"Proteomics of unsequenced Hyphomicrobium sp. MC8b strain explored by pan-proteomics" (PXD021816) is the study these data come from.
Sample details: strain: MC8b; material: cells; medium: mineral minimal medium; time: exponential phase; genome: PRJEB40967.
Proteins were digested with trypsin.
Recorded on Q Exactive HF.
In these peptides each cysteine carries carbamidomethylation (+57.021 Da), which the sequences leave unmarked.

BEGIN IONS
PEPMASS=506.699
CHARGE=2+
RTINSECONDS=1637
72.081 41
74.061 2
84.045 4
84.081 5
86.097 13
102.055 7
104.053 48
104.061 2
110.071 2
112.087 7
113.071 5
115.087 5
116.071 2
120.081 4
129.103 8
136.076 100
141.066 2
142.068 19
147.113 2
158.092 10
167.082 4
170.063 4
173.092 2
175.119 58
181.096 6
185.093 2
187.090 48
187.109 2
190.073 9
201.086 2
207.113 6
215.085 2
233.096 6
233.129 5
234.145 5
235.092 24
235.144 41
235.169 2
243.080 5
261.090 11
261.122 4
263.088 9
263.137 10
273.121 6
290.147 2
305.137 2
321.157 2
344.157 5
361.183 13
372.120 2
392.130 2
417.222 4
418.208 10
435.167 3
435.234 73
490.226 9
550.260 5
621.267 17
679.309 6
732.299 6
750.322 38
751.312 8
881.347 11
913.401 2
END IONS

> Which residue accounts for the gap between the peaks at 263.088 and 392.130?
It works out to 129.042, which fits glutamate (E) (residue mass 129.043).

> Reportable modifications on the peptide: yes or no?
No.

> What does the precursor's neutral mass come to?
The expression (m/z − 1.00728) × 2 evaluates to 1011.383 Da.

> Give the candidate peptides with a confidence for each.
MMEMEADR
Estimated probability: 99%
Lower-ranked matches: none

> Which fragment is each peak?
- immonium E-18, 84.045
- immonium E, 102.055
- immonium M, 104.053
- immonium R-17, 112.087
- y1-17, 158.092
- y1, 175.119
- a2, 235.092
- b2, 263.088
- y2-17, 273.121
- y2, 290.147
- y3-17, 344.157
- y3, 361.183
- b3, 392.130
- y4, 490.226
- y5, 621.267
- y6-18, 732.299
- y7, 881.347

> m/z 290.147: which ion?
What appears at m/z 290.147 is y2, namely the last 2 residues (DR), charge 1+.

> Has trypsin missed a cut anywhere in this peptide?
Missed cleavages: none.